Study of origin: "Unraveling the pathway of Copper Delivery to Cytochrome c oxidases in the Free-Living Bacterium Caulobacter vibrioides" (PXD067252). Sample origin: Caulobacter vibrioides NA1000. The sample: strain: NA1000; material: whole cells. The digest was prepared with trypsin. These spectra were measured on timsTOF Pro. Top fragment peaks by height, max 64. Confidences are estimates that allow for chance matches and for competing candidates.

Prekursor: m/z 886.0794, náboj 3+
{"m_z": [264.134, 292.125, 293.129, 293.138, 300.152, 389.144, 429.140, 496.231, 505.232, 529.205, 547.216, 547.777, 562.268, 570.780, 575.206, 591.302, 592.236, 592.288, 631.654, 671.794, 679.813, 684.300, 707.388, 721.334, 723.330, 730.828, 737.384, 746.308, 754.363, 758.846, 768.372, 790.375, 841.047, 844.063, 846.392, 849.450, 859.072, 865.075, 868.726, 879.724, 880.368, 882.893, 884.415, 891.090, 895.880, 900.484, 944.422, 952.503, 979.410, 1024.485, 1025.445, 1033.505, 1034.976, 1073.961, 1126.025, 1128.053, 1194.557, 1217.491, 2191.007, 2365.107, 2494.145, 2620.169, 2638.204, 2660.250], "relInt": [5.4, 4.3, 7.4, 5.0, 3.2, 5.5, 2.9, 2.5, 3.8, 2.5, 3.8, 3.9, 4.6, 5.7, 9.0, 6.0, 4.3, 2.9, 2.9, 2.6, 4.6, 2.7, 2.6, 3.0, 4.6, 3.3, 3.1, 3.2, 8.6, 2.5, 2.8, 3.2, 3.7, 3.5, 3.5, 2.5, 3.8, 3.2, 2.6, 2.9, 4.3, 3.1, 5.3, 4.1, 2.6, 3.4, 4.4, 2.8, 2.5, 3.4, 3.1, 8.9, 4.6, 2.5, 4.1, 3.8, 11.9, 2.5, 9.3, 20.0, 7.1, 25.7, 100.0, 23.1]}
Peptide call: QYNGEGIQHLAM[Oxidation]TTDNIYDTVEK
Chance of being right: 90%
Alternative assignments: none
PTMs: oxidation on M12; Precursor error: +1.5 ppm; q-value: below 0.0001; From protein: 4-hydroxyphenylpyruvate dioxygenase (CCNA_02616, A0A0H3CB33); Position in protein: 234-256; Protein's organism: Caulobacter vibrioides; Precursor neutral mass: 2655.216 Da
Ion assignments: 264.134 = a2; 292.125 = b2; 389.144 = b3-NH3; 505.232 = b9-H2O 2+; 562.268 = b10-NH3 2+; 570.780 = b10 2+; 575.206 = b5-NH3; 591.302 = y5; 592.236 = b5; 679.813 = b12 2+; 721.334 = b13-H2O 2+; 723.330 = y12 2+; 754.363 = y6; 758.846 = y13 2+; 849.450 = y7-H2O; 1024.485 = y18-NH3 2+; 1126.025 = y20 2+; 1194.557 = b11-NH3; 2365.107 = y21